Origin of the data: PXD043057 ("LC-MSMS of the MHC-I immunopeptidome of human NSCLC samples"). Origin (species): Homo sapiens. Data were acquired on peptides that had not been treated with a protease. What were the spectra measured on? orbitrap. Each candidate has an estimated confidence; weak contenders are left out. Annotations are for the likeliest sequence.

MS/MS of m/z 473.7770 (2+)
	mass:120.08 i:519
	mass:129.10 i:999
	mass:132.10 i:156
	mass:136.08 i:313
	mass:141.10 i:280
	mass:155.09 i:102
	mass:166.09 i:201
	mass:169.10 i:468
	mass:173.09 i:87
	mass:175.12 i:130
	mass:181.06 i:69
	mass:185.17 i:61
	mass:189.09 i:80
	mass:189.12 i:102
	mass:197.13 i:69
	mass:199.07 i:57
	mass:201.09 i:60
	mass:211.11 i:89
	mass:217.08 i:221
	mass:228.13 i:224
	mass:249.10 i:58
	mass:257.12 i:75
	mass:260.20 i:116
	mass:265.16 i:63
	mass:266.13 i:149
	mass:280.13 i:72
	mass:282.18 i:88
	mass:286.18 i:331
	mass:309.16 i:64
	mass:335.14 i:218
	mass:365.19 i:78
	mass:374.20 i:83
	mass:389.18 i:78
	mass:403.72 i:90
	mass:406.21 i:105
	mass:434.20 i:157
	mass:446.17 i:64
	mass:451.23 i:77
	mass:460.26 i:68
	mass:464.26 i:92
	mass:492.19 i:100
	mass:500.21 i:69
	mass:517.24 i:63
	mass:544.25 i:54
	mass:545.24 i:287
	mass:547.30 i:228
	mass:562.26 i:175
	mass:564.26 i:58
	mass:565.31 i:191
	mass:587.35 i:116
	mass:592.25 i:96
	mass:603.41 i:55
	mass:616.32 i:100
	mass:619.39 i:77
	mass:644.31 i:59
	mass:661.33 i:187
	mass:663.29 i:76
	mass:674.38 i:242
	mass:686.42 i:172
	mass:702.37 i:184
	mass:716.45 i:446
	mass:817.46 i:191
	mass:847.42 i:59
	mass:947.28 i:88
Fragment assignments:
132.10 y1
249.10 b2-17
266.13 b2
365.19 b3
464.26 b4
547.30 b5-18
565.31 b5
674.38 a6
702.37 b6
Rank 1: HQVVTHLL
Confidence in the match: 90%
Molecular formula: C43H71N13O11
Theoretical neutral mass: 945.5396 Da
Share of listed intensity explained: 14%
Backbone bonds with an ion: 6 of 7
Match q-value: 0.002
Organism: Homo sapiens
Observed mass: 945.539 Da
Residues the ladder does not order: H1-Q2